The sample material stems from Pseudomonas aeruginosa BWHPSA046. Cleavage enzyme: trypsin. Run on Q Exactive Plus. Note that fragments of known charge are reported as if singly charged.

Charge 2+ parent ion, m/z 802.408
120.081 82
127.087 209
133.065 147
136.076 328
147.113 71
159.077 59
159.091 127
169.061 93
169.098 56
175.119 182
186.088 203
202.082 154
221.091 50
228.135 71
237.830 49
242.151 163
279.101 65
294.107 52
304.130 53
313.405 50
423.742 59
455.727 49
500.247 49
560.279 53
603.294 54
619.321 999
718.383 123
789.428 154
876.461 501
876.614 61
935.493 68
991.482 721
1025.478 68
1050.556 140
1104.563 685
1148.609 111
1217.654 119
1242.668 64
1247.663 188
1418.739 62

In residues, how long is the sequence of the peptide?
15 amino acid residues.

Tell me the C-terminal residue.
R (arginine).

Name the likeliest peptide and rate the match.
GQSNLLDSAVPAFER [99%]

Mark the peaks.
120.081 = imm F | 159.077 = int. SA | 169.061 = b2-NH3 | 169.098 = int. PA | 175.119 = y1 | 186.088 = b2 | 202.082 = int. SN | 228.135 = int. NL | 500.247 = b5 | 619.321 = y5 | 718.383 = y6 | 789.428 = y7 | 876.461 = y8 | 991.482 = y9 | 1104.563 = y10 | 1217.654 = y11 | 1418.739 = y13

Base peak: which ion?
The ion y5 accounts for m/z 619.321: the last 5 residues (PAFER), charge 1+.